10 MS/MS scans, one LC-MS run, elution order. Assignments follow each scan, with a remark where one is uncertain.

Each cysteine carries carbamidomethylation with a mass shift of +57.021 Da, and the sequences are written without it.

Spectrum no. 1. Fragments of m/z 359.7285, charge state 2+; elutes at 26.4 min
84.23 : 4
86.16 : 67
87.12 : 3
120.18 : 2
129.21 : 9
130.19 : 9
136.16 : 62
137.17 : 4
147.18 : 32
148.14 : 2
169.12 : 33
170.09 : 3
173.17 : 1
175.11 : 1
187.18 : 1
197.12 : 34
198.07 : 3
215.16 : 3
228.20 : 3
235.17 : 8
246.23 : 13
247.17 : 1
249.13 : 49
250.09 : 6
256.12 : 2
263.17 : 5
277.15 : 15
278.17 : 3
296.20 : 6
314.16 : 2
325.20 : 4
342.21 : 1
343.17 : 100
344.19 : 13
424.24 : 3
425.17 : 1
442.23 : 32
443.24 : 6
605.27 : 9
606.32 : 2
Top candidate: unassigned

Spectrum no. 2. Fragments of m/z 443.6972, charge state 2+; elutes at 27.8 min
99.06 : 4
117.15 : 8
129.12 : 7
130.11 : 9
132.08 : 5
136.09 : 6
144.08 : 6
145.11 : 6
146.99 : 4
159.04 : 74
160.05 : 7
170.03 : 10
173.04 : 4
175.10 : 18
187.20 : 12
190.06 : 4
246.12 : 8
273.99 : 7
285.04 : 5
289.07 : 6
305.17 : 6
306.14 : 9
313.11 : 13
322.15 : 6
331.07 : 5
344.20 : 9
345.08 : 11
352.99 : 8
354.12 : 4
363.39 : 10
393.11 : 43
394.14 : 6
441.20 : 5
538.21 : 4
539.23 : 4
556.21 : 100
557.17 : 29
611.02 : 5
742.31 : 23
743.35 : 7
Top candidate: GSWYSMR [0.90]
Molecular formula: C39H55N11O11S
Intensity explained: 70%
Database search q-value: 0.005
Peak annotations: a2 (117.15) | imm(Y) (136.09) | b2 (145.11) | imm(W) (159.04) | y1 (175.10) | y2-NH3 (289.07) | y2 (306.14) | b3-H2O (313.11) | b3 (331.07) | y3 (393.11) | y3 13C (394.14) | y4-H2O (538.21) | y4-NH3 (539.23) | y4 (556.21) | y4 13C (557.17) | y5 (742.31) | y5 13C (743.35)

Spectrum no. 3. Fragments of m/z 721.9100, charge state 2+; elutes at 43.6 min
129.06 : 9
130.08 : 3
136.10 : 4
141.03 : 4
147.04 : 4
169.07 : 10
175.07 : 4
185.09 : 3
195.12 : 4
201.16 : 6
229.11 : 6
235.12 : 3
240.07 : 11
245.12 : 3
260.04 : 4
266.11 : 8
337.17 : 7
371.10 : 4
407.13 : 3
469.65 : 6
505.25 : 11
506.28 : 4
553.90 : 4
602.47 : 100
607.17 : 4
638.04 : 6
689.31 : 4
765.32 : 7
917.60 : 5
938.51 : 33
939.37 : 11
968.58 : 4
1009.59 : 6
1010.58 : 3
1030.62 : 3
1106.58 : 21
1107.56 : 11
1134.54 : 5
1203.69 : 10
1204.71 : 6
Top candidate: PAAPPAPGPGQLTLR [0.90]
Molecular formula: C65H107N19O18
Intensity explained: 72%
Peak annotations: a2 (141.03) | b2 (169.07) | y1 (175.07) | b3 (240.07) | b4 (337.17) | b6 (505.25) | b6 13C (506.28) | y11++ (553.90) | y12++ (602.47) | y13++ (638.04) | y9 (938.51) | y9 13C (939.37) | y10 (1009.59) | y10 13C (1010.58) | y11 (1106.58) | y11 13C (1107.56) | y12 (1203.69) | y12 13C (1204.71)

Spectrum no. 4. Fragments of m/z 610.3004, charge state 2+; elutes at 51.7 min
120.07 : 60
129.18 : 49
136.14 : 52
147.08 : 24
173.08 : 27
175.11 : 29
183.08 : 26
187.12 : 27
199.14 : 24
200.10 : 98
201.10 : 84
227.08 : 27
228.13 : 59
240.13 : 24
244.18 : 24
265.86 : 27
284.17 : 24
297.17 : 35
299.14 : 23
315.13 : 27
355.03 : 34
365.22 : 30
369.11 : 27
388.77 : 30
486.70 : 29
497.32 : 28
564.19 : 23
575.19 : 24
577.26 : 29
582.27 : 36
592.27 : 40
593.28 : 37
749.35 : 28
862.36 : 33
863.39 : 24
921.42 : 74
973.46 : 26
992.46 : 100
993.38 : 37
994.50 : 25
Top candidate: NLAGDVCAIMR [0.65]
Peak annotations: y1 (175.11) | a2 (200.10) | b2 (228.13) | b3 (299.14) | y6 (749.35) | y8 (921.42) | y9 (992.46) | y9 13C (993.38)

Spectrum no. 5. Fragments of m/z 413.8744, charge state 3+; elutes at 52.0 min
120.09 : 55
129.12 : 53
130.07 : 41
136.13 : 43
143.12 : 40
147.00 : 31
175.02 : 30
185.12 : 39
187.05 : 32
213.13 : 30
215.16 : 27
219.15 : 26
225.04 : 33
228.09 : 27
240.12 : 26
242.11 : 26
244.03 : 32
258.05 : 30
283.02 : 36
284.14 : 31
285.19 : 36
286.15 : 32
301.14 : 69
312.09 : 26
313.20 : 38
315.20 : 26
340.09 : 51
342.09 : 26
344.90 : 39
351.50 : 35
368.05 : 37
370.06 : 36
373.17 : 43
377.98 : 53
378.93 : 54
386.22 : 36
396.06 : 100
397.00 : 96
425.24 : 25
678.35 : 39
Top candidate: unknown

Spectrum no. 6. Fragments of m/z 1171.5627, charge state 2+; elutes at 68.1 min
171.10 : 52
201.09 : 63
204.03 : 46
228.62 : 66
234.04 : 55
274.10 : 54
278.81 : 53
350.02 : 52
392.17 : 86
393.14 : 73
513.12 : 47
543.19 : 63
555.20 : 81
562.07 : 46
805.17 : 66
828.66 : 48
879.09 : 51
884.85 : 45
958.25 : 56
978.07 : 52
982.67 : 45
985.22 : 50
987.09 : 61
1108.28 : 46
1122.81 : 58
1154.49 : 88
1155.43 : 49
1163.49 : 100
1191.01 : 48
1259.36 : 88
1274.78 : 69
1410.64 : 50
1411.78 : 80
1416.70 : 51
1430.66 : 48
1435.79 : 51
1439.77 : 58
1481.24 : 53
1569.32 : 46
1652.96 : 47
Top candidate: unknown

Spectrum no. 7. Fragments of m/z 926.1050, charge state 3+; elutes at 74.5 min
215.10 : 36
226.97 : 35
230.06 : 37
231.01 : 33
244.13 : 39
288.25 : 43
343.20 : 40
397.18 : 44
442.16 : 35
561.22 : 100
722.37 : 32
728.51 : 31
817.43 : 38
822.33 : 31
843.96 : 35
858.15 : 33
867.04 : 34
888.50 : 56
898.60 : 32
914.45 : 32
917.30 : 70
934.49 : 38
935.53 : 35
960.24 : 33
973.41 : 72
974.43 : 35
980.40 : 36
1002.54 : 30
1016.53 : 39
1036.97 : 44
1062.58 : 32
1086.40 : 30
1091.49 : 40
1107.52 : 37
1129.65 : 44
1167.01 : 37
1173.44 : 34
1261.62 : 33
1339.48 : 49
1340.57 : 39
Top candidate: no confident match

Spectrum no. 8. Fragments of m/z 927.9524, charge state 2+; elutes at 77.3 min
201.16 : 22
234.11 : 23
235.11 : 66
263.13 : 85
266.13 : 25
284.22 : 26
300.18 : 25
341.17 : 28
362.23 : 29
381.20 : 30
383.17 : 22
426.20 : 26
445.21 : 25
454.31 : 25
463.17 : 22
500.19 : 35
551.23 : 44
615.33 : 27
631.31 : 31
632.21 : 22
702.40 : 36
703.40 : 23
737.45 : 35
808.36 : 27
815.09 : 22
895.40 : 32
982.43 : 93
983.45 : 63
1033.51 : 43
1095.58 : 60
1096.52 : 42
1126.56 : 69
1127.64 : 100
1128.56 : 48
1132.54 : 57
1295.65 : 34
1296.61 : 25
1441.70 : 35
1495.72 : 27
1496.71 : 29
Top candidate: no reliable match

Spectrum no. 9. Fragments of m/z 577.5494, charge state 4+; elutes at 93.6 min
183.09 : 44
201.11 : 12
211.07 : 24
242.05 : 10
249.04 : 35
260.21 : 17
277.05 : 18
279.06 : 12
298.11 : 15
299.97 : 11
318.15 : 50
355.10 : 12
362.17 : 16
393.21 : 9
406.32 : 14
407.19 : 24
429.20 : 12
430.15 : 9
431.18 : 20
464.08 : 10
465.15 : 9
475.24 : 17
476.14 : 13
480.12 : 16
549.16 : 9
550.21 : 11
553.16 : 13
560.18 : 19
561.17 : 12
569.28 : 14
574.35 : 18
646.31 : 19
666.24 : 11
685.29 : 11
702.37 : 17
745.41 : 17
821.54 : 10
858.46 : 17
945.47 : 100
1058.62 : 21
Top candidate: unassigned

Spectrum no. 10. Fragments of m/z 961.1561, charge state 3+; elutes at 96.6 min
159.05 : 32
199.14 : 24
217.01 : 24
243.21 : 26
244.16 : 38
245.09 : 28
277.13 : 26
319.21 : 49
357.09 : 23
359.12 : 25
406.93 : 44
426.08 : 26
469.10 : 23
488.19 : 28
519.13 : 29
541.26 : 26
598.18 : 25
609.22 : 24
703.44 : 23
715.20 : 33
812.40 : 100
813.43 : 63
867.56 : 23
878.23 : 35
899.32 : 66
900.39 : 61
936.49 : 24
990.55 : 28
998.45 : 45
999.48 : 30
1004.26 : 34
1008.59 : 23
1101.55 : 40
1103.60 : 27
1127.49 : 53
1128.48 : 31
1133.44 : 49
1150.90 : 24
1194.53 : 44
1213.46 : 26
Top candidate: unidentified

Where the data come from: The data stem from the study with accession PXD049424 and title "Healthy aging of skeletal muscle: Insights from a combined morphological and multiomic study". The sample was prepared from Homo sapiens. Label-free proteomic profiling of healthy human skeletal muscle biopsies from two groups, to describe molecular differences in muscle under physiological conditions. The proteomes of the two groups were compared as part of a combined morphological, transcriptomic and proteomic study. Recorded for this sample: material: skeletal muscle biopsy; clinical group: healthy (no neuromuscular disorder); extract: whole tissue protein lysate, tryptic digest. The digesting enzyme was trypsin. The peptide ions were fragmented by HCD; the mass spectrometer was Orbitrap Fusion Lumos. Low-resolution MS/MS; allow 0.5 m/z on fragment masses.